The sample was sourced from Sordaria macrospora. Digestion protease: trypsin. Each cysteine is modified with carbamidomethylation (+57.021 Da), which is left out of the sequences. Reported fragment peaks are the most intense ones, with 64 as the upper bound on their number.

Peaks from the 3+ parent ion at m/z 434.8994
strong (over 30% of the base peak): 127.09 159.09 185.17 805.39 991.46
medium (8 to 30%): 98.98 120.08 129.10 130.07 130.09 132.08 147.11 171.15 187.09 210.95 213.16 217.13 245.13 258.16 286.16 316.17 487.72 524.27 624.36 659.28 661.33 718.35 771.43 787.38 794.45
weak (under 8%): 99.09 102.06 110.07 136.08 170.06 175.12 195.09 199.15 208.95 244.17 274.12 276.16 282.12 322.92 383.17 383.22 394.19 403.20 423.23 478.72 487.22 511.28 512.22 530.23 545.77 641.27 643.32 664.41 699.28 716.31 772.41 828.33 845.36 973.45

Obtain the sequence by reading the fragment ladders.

Precursor neutral mass is 1301.676 Da (m/z 434.8994, charge state 3+).

Start at 19.018 (water plus a proton) and follow the y series from the C-terminus:
y1 147.11: +128.09 = K
y2 276.16: +129.05 = E
y3 423.23: +147.07 = F
y4 524.27: +101.04 = T
y5 661.33: +137.06 = H
y6 718.35: +57.02 = G
y7 805.39: +87.04 = S
y8 991.46: +186.07 = W
Going from the last y ion to the whole peptide (MH+): 311.22 = a gap that this step does not resolve

Putting the steps together: [311.22 Da]WSGHTFEK. This is not a full sequence.

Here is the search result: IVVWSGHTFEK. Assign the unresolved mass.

IVV weighs 311.221, for the gap of 311.22.
The whole peptide comes to 1301.677 Da, against 1301.676 measured.

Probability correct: 99%
Assigned peaks:
147.11  y1
276.16  y2
423.23  y3
524.27  y4
661.33  y5
718.35  y6
805.39  y7
403.20  y7^2
991.46  y8
545.77  y9^2
213.16  b2
129.10  y1-H2O
130.09  y1-NH3
643.32  y5-H2O
787.38  y7-H2O
394.19  y7-H2O^2
973.45  y8-H2O
487.72  y8-NH3^2
185.17  a2
171.15  int(VV-CO)
195.09  int(GH)
199.15  int(VV)
258.16  int(VW-CO)
274.12  int(WS)
282.12  int(SGH)
286.16  int(VW)
383.17  int(SGHT)
102.06  imm E
110.07  imm H
120.08  imm F
159.09  imm W